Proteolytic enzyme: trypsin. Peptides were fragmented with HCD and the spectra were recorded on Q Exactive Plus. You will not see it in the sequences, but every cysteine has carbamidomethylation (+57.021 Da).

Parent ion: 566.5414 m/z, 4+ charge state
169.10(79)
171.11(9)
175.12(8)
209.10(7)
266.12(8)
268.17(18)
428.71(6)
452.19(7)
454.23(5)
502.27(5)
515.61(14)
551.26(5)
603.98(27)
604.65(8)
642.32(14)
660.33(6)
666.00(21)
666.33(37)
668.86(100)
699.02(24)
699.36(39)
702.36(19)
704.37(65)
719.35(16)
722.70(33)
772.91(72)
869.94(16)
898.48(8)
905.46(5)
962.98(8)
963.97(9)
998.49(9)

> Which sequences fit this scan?
PAVADAGHHAPARNPVAEQQAR
How sure: 0.99
Next best: none

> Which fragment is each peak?
169.10 [b2], 171.11 [internal-AV], 175.12 [y1], 209.10 [internal-HA], 266.12 [internal-AGH], 268.17 [b3], 428.71 [b9(2+)], 454.23 [b5], 502.27 [y4], 515.61 [y14(3+)], 603.98 [y17(3+)], 642.32 [y18(3+)], 666.00 [y19(3+)], 666.33 [y19(3+) isotope], 668.86 [y12(2+)], 699.02 [y20(3+)], 699.36 [y20(3+) isotope], 702.36 [y6], 704.37 [y13(2+)], 719.35 [b8], 722.70 [y21(3+)], 772.91 [y14(2+)], 869.94 [y16(2+)], 898.48 [y8], 905.46 [y17(2+)], 962.98 [y18(2+)], 998.49 [y19(2+)]

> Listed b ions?
b2, b3, b5, b8 and b9.

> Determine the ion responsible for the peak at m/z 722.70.
It is y21(3+) at m/z 722.70: the last 21 residues (AVADAGHHAPARNPVAEQQAR), charge 3+.

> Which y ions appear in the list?
y1, y4, y6, y8, y12, y13, y14, y16, y17, y18, y19, y20 and y21.